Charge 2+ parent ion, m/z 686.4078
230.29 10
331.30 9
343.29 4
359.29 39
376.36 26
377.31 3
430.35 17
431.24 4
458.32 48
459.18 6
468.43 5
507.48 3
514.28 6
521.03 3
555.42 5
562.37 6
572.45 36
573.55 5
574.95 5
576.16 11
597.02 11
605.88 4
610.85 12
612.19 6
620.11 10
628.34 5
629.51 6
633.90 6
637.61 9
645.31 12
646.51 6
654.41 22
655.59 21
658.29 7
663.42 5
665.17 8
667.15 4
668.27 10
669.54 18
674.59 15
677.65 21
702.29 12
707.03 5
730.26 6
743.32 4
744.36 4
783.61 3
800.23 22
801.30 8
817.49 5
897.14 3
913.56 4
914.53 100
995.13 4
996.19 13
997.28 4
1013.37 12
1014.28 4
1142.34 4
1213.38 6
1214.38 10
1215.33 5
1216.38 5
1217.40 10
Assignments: [(331.30, "a1+"), (359.29, "b1+"), (376.36, "y1+"), (377.31, "y1+ isotope"), (430.35, "a2+"), (458.32, "b2+"), (459.18, "b2+ isotope"), (507.48, "y7++"), (572.45, "y3+"), (573.55, "y3+ isotope"), (668.27, "b4-H2O+"), (677.65, "precursor-H2O++"), (817.49, "y5+"), (914.53, "y6+")]
ID: [TMT6plex]-EVPMNPVK[TMT6plex] [near certain]
Formula: C56[13C]8H108N12[15N]2O16S; Theoretical neutral mass: 1370.7998 Da; Precursor mass error: +0.9 ppm; Share of listed intensity explained: 46%; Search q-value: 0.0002; Neutral mass: 1370.801 Da; Stretches of unproven order: M4-N5, P6-V7

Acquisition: In terms of species, the sample is from Homo sapiens. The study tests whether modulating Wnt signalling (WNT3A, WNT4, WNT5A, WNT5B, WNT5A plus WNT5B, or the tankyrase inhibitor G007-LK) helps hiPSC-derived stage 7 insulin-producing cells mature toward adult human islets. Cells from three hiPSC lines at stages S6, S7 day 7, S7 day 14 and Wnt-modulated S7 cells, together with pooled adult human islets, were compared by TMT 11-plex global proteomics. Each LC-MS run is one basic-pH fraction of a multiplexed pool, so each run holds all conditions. The sample: run type: fraction series; material: hiPSC-derived pancreatic endocrine cells and adult pancreatic islets (mixed in TMT pool); extract: basic pH reversed-phase peptide fraction. The peptides come from proteins digested with trypsin. Instrument: Orbitrap Fusion; fragmentation: CID. Low-resolution MS/MS; allow 0.5 m/z on fragment masses.